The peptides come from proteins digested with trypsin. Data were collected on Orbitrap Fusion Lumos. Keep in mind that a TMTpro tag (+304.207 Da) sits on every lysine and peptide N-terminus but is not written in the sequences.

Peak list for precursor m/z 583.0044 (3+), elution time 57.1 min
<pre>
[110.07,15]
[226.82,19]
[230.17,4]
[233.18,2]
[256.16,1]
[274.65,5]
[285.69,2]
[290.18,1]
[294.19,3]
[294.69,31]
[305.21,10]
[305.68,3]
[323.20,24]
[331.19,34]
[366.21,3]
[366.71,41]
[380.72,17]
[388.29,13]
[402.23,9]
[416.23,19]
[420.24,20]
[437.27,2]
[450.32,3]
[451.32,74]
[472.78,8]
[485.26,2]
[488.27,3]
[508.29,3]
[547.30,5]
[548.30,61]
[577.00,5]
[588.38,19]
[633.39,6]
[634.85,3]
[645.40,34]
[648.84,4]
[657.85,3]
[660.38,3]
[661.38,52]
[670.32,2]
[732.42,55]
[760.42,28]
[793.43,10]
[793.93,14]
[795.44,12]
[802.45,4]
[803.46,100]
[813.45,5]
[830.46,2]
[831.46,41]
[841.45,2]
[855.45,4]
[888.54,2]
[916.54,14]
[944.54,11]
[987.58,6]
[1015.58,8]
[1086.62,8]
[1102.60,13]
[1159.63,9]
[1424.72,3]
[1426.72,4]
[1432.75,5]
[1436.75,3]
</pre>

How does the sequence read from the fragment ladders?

The precursor appears at m/z 583.0044 with charge 3+; its neutral mass is 1745.991 Da.

y series, reading in from the C-terminus, initial value water plus a proton (19.018):
y1 451.32: +432.30 = K(+304.21)
y2 588.38: +137.06 = H
y3 645.40: +57.02 = G
y4 760.42: +115.02 = D
y5 831.46: +71.04 = A
y6 944.54: +113.08 = L/I
y7 1015.58: +71.04 = A
y8 1086.62: +71.04 = A
MH+ minus the last y ion: 660.38 = an open gap

The b ions, taken from the N-terminus, build up from a proton (1.007):
b1 420.24: +419.23 = D with the terminal +304.21
b2 548.30: +128.06 = Q
b3 661.38: +113.08 = L/I
b4 732.42: +71.04 = A
b5 803.46: +71.04 = A
b6 916.54: +113.08 = L/I
b7 987.58: +71.04 = A
b8 1102.60: +115.02 = D
b9 1159.63: +57.03 = G
Last b -> MH+ - H2O (whole peptide): 569.36 = a gap consistent with H + K(+304.21)

The matching peptide is DQLAAIADGHK; 1745.992 Da is its calculated mass. Note that the steps do not separate L from I.

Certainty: 99%
Peak identities:
y1 451.32
y2 588.38
y2^2 294.69
y3 645.40
y3^2 323.20
y4 760.42
y4^2 380.72
y5 831.46
y5^2 416.23
y6 944.54
y6^2 472.78
y7 1015.58
y7^2 508.29
y8 1086.62
b1 420.24
b2 548.30
b3 661.38
b4 732.42
b5 803.46
b6 916.54
b7 987.58
b8 1102.60
b9 1159.63
b10^2 648.84
y5-H2O 813.45
a3 633.39
a6 888.54
parent-H2O^3 577.00
int LAA 256.16
imm H 110.07
whole tag 305.21